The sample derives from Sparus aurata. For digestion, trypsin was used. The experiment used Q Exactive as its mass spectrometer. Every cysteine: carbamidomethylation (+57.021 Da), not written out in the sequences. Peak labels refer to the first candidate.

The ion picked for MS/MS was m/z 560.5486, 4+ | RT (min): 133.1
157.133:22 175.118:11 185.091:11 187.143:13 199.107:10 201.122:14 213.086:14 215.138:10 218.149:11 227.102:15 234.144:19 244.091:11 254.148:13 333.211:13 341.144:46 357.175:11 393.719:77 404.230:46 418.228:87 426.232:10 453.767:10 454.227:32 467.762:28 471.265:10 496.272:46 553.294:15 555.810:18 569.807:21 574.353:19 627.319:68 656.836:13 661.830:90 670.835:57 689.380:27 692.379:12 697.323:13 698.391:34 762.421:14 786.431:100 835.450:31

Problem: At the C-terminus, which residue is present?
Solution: Lysine (K)

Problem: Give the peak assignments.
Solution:
m/z 185.091: int(PD-CO)
m/z 201.122: int(LS)
m/z 213.086: int(PD)
m/z 215.138: y4-NH3^2+
m/z 234.144: y2
m/z 244.091: int(DQ)
m/z 333.211: y3
m/z 341.144: int(PDQ)
m/z 357.175: int(DQL)
m/z 393.719: y7^2+
m/z 418.228: b8^2+
m/z 454.227: int(LPDQ)
m/z 467.762: b9^2+
m/z 471.265: b4
m/z 496.272: b10^2+
m/z 553.294: int(PDQLV)
m/z 569.807: b11^2+
m/z 574.353: y5
m/z 627.319: b12^2+
m/z 661.830: b13-H2O^2+
m/z 670.835: b13^2+
m/z 689.380: y6
m/z 698.391: b7
m/z 786.431: y7
m/z 835.450: b8

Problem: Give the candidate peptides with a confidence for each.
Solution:
- RNLSLGGHVGFDSLPDQLVSK, probability 0.99

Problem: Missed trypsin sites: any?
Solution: The missed-cleavage count is 1, with no cut after R1.

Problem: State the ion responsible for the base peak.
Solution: m/z 786.431: y7, the last 7 residues (PDQLVSK), charge 1+.

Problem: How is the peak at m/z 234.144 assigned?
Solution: m/z: 234.144 | Ion: y2 | Description: the last 2 residues (SK), charge 1+

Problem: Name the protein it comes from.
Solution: Septin (SEPTIN8, A0A671YAC4), residues 17 to 37.